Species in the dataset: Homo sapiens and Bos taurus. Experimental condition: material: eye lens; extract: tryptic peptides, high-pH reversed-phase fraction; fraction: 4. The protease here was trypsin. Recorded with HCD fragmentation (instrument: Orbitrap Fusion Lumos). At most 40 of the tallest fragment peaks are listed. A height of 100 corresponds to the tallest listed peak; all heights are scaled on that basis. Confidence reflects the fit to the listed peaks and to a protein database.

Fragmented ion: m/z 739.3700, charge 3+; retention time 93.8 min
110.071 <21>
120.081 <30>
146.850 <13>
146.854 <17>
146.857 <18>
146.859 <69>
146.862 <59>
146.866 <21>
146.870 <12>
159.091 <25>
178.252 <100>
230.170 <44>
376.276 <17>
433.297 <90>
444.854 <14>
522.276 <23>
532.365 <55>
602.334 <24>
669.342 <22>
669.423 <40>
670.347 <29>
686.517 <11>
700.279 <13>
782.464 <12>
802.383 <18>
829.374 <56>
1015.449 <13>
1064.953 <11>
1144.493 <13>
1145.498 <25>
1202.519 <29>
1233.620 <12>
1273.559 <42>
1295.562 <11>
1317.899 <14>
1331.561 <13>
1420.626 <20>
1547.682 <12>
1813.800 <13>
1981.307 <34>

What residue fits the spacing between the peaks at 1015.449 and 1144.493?
For a gap of 129.044, the match is glutamate (E), with residue mass 129.043.

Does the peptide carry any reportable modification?
Yes, it carries a TMT 6/10/11-plex tag on the N-terminus, carbamidomethylation on C4 and a TMT 6/10/11-plex tag on K14.

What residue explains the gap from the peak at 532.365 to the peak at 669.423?
The residue matching the gap of 137.058 is histidine (H), residue mass 137.059.

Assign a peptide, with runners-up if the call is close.
[+229.1629]-EYFC[+57.0215]WEGAFQHVGK[+229.1629] (0.99)

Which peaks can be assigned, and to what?
- 110.071: immonium H
- 120.081: immonium F
- 159.091: immonium W
- 230.170: intact tag
- 376.276: y1
- 433.297: y2
- 522.276: b2
- 532.365: y3
- 669.342: b3
- 669.423: y4
- 829.374: b4
- 1015.449: b5
- 1144.493: b6
- 1547.682: b10